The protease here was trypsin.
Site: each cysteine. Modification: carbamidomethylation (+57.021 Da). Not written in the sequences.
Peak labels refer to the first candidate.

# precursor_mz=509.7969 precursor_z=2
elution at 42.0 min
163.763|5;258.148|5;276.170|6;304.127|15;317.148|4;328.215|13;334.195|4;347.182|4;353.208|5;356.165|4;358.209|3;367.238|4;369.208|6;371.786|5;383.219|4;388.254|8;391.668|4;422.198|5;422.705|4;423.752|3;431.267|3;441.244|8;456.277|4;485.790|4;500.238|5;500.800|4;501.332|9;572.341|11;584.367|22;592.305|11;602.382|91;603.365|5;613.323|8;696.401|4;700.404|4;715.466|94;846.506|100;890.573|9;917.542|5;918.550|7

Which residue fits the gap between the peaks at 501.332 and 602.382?
That is a gap of 101.050, so it matches threonine (T) (residue mass 101.048).

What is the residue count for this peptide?
9 amino acid residues.

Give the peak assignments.
258.148	y2-NH3
304.127	b3
388.254	y3
423.752	y7++
456.277	internal TLLQ
500.800	prec-H2O++
501.332	y4
584.367	y5-H2O
602.382	y5
613.323	b6-H2O
715.466	y6
846.506	y7
917.542	y8

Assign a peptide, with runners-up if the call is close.
TAMITLLQK - firm, 99%

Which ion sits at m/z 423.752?
The peak at m/z 423.752 comes from y7++, that is, the last 7 residues (MITLLQK), charge 2+.

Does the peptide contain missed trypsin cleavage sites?
No, none.